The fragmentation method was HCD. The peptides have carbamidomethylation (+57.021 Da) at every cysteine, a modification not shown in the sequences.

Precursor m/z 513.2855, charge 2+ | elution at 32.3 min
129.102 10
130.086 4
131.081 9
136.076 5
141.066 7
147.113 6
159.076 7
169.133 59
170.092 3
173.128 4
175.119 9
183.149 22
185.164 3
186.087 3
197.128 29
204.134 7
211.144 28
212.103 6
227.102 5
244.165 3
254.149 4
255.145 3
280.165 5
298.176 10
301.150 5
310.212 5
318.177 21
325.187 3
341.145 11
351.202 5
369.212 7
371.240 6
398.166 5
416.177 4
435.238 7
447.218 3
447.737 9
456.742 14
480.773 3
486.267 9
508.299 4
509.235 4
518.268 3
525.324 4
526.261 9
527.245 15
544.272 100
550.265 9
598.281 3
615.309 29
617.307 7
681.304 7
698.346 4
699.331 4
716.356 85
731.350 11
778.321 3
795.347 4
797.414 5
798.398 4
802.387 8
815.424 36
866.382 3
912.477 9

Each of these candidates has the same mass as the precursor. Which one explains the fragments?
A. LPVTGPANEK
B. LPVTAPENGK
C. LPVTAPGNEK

B, i.e. LPVTAPENGK.

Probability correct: 99%
Matched peaks: 129.102 = y1-H2O | 130.086 = y1-NH3 | 147.113 = y1 | 169.133 = internal PV-CO | 183.149 = a2 | 197.128 = internal PV | 204.134 = y2 | 211.144 = b2 | 227.102 = internal PE | 280.165 = internal PVT-H2O | 298.176 = internal PVT | 301.150 = y3-NH3 | 310.212 = b3 | 318.177 = y3 | 341.145 = internal PEN | 369.212 = internal PVTA | 398.166 = internal PENG | 447.218 = y4 | 447.737 = y9-H2O++ | 456.742 = y9++ | 526.261 = y5-H2O | 527.245 = y5-NH3 | 544.272 = y5 | 598.281 = y6-NH3 | 615.309 = y6 | 698.346 = y7-H2O | 699.331 = y7-NH3 | 716.356 = y7 | 797.414 = y8-H2O | 798.398 = y8-NH3 | 815.424 = y8 | 912.477 = y9